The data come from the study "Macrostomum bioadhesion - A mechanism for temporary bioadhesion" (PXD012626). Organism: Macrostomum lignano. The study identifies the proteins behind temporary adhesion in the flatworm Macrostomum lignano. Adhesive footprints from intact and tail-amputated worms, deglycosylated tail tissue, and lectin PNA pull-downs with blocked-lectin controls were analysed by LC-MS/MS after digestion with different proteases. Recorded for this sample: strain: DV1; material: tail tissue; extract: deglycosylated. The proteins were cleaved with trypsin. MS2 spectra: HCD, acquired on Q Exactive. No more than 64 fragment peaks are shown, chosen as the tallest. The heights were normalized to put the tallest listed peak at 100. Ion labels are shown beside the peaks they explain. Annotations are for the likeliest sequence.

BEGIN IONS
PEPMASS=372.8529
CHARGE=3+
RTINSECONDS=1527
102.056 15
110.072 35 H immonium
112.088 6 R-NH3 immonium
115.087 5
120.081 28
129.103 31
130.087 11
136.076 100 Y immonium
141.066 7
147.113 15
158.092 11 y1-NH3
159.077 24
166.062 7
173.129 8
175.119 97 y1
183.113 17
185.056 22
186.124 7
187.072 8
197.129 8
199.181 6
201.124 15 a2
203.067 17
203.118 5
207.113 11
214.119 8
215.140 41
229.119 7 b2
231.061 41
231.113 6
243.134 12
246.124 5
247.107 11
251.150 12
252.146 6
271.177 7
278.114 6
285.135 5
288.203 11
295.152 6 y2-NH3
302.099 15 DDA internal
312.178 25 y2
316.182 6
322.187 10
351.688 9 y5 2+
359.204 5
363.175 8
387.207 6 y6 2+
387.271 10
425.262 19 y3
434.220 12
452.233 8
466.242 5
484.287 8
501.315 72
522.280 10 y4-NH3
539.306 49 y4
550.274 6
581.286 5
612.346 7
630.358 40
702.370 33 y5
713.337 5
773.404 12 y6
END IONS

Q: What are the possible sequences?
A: LDDAYNLHR
P(correct): 99%

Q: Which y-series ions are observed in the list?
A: y1, y2, y3, y4, y5 and y6.